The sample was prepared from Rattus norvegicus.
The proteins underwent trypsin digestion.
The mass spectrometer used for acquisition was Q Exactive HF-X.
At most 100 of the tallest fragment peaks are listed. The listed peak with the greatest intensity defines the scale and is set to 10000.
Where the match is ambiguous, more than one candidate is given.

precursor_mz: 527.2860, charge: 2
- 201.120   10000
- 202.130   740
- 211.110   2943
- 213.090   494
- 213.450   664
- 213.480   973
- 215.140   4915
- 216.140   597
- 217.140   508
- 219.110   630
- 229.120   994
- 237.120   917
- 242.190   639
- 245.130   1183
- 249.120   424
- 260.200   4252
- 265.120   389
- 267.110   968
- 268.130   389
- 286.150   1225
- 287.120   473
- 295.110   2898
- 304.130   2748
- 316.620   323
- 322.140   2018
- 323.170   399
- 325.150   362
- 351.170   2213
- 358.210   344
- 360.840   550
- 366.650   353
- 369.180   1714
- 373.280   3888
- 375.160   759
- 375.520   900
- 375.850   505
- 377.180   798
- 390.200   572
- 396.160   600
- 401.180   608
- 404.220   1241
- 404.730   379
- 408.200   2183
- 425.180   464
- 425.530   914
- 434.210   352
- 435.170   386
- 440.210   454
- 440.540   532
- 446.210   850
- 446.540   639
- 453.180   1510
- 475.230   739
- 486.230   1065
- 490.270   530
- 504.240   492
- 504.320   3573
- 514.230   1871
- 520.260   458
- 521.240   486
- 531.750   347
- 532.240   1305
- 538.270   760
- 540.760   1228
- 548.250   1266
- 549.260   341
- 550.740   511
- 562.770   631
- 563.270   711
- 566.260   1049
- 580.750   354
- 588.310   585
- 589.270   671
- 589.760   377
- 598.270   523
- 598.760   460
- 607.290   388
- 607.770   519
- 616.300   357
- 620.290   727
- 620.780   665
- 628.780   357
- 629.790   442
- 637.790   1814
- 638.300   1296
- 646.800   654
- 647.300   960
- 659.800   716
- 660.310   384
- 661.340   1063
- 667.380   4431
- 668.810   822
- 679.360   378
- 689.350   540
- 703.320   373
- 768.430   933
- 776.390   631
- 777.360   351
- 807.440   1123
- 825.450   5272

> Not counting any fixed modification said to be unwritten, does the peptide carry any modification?
None.

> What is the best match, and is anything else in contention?
EVGTYMLLK (very strong)

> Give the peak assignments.
a2 = 201.120 | y7 = 825.450 | y5 = 667.380 | y2 = 260.200 | y3 = 373.280 | y4 = 504.320 | b2-H2O = 211.110 | int(GTY-H2O) = 304.130 | int(GTY) = 322.140 | b4-H2O = 369.180 | int(GTYM) = 453.180 | b5-H2O = 532.240 | y7-H2O++ = 404.220 | y7-H2O = 807.440 | b2 = 229.120 | y6 = 768.430 | int(TYM) = 396.160 | b3-H2O = 268.130

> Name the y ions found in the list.
y2, y3, y4, y5, y6 and y7.

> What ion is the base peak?
It is a2 at m/z 201.120: the first 2 residues (EV), charge 1+, minus CO.

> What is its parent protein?
Alanine--glyoxylate aminotransferase 2, mitochondrial (Agxt2, Q64565), residues 407 to 415.